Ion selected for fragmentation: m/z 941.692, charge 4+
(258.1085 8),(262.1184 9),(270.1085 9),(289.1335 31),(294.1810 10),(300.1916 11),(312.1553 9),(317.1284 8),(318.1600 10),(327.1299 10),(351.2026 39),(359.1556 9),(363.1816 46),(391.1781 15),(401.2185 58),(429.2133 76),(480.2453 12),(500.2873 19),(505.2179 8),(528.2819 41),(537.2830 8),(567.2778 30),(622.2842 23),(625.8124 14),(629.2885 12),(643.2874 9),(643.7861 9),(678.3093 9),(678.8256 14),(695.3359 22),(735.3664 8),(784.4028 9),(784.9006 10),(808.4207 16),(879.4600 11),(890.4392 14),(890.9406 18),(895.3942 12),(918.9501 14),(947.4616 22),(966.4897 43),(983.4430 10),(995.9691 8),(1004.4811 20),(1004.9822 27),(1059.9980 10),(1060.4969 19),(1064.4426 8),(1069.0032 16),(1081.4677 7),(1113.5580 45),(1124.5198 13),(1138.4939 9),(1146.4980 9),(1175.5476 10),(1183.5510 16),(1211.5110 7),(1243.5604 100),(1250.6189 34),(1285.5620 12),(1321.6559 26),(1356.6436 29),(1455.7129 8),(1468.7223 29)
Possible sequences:
- [+57.0215]-WFNEDKGFGFITQENGGPDVFAHFSAIQSEGFK, 65%
Peak labels: a2 363.1816 | y10 1113.5580 | y9 966.4897 | y3 351.2026 | y11 1250.6189 | y5 567.2778 | y13 1468.7223 | y19++ iso1 1004.9822 | y12 1321.6559 | y6 695.3359 | y18++ 947.4616 | y19++ 1004.4811 | y20-NH3++ 1060.4969 | y16++ iso1 890.9406 | y20++ 1069.0032 | y22++ 1183.5510 | y7 808.4207 | b2 391.1781 | y11++ 625.8124 | y16++ 890.4392 | y17++ 918.9501 | y21-NH3++ 1124.5198 | b10 1285.5620 | y4 480.2453 | y8 879.4600 | y20-H2O++ 1059.9980 | GGPD internal 327.1299 | y14++ iso1 784.9006 | y2 294.1810 | y6-NH3 678.3093 | GPD internal 270.1085 | y14++ 784.4028 | b10++ iso1 643.7861 | PDV internal 312.1553 | b10++ 643.2874 | TQE internal 359.1556 | FN internal 262.1184 | b9 1138.4939 | QE internal 258.1085 | y19-NH3++ 995.9691 | b3 505.2179 | b8-NH3 1064.4426 | b8 1081.4677

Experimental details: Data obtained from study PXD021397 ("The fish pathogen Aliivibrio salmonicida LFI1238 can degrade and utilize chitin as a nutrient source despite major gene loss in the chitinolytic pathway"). Sample species: Aliivibrio salmonicida LFI1238. The peptides come from proteins digested with trypsin. Instrument: Q Exactive (fragmentation by HCD).